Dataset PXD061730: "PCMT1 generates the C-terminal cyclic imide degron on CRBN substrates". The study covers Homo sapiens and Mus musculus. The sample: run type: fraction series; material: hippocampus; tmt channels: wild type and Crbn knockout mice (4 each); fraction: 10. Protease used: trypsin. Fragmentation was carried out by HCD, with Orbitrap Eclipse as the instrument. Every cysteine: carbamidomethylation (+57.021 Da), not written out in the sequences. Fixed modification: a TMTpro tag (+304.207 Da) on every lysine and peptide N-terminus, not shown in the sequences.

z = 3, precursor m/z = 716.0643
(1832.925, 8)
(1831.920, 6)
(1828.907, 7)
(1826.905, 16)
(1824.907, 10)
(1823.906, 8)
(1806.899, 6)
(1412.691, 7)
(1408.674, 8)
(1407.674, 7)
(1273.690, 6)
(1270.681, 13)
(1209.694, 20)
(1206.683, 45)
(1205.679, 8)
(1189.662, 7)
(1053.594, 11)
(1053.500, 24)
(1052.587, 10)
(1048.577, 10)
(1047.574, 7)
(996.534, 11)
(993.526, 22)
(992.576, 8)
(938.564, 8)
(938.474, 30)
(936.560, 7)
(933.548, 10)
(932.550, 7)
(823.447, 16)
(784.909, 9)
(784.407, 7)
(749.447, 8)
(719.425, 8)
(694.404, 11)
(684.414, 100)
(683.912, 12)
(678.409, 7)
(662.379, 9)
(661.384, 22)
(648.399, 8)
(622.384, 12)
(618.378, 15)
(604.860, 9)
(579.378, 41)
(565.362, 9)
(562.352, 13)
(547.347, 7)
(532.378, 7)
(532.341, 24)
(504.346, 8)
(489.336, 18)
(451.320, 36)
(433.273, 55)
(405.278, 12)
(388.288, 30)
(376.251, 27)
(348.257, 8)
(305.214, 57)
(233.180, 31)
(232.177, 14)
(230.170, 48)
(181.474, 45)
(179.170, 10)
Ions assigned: y1 (451.320), y2 (579.378), y3 (694.404), y4 (823.447), y5 (938.474), y6 (1053.500), b1 (433.273), b2 (532.341), b3 (661.384), b4^2 (547.347), b5^2 (604.860), b6^2 (662.379), b8^2 (784.407), y2-17 (562.352), a1 (405.278), a2 (504.346), whole tag (305.214), b8^2 13C (784.909)
Peptide: QVEKN[+0.9840]DEDQK
ID confidence: almost certain, 99%
Chemical formula: C73[13C]21H155N17[15N]6O32
Calculated monoisotopic mass: 2145.1735 Da
Matched intensity: 36%
Bonds covered: 9 of 9
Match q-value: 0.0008
Neutral mass: 2145.171 Da